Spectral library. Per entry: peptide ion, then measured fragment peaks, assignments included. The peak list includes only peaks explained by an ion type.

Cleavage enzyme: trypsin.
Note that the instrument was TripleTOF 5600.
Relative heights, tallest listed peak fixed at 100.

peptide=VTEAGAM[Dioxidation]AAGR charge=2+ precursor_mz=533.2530
173.127  19 a(2); 175.117  10 y(1); 183.115  8 b(2)-H2O; 201.124  15 b(2); 215.115  12 y(2)-NH3;
231.098  15 TE internal; 232.143  13 y(2); 235.075  8 AM[Dioxidation] internal; 292.095  15 GAM[Dioxidation] internal; 302.134  8 TEA internal;
303.175  7 y(3); 312.154  8 b(3)-H2O; 330.171  8 b(3); 363.132  13 AGAM[Dioxidation] internal; 368.677  7 y(8) 2+;
374.218  38 y(4); 383.201  7 b(4)-H2O; 401.207  12 b(4); 537.245  30 y(5); 608.291  25 y(6);
648.276  7 y(7)-NH3; 665.310  100 y(7); 736.350  71 y(8); 737.364  8 y(8) 13C; 847.366  17 y(9)-H2O;
865.372  11 y(9); 949.417  3 y(10)-NH3; 966.424  12 y(10)
Posterior probability: 90%